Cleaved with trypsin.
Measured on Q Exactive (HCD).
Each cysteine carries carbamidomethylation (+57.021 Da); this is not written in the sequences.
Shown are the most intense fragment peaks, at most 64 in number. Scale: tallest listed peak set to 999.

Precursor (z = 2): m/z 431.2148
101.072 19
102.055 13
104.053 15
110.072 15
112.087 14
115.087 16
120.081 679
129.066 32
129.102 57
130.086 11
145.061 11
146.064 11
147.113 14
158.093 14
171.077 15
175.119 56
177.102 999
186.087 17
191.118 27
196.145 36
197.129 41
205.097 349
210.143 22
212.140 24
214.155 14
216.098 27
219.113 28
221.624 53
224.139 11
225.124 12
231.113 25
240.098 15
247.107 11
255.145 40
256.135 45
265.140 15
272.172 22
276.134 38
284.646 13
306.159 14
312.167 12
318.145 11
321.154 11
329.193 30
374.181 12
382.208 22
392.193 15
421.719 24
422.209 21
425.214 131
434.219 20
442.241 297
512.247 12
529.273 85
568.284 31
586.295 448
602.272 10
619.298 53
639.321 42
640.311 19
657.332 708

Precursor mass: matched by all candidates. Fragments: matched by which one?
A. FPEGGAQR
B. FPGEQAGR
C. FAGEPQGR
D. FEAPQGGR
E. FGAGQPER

The answer is FGAGQPER, option E.

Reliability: 90%
Assigned peaks:
| m/z | ion |
|---|---|
| 177.102 | a2 |
| 657.332 | y6 |
| 120.081 | imm F |
| 586.295 | y5 |
| 205.097 | b2 |
| 529.273 | y4 |
| 175.119 | y1 |
| 256.135 | y4-H2O 2+ |
| 639.321 | y6-H2O |
| 276.134 | b3 |
| 129.066 | internal-GA |
| 568.284 | y5-H2O |
| 422.209 | p-H2O 2+ |
| 640.311 | y6-NH3 |
| 101.072 | imm Q |
| 186.087 | internal-GQ |
| 265.140 | y4 2+ |
| 158.093 | y1-NH3 |
| 112.087 | imm R-NH3 |
| 102.055 | imm E |
| 284.646 | y5-H2O 2+ |
| 512.247 | y4-NH3 |